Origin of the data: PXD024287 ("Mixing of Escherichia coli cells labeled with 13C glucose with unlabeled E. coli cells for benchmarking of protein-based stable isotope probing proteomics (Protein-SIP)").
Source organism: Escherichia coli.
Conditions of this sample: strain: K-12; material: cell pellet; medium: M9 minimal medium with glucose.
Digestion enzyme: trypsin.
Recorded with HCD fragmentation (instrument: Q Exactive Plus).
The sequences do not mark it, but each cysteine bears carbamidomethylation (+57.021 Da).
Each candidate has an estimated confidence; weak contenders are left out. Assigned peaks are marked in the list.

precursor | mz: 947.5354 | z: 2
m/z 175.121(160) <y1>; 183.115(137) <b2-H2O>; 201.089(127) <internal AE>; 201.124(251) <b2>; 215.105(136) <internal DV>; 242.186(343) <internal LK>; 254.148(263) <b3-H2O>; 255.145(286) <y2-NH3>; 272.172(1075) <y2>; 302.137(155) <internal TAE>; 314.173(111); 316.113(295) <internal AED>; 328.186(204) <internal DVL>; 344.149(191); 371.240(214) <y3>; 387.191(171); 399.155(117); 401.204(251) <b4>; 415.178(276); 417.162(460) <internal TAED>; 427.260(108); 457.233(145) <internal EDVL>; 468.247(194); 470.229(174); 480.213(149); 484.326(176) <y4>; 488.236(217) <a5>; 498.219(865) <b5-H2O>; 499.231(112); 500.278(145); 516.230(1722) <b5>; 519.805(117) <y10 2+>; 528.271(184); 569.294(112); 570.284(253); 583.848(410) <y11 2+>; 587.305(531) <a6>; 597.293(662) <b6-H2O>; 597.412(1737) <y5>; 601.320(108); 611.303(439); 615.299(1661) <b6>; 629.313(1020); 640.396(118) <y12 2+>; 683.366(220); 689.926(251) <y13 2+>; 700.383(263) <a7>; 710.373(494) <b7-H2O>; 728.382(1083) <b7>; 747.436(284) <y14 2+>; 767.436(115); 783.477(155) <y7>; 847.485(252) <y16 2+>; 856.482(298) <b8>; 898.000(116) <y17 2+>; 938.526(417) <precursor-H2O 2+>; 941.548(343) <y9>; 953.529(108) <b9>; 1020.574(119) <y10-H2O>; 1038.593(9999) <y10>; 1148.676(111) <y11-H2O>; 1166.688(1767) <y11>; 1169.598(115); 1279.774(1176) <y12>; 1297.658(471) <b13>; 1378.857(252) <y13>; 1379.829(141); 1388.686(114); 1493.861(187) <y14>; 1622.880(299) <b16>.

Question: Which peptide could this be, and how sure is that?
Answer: VTAEDVLKPGTADILVPR
Conf.: confident, 99%
Competing matches: nothing close

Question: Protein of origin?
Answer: DNA-directed RNA polymerase subunit beta' (rpoC, P0A8T8), residues 843 to 860.

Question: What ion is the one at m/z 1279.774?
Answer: The ion y12 accounts for m/z 1279.774: the last 12 residues (LKPGTADILVPR), charge 1+.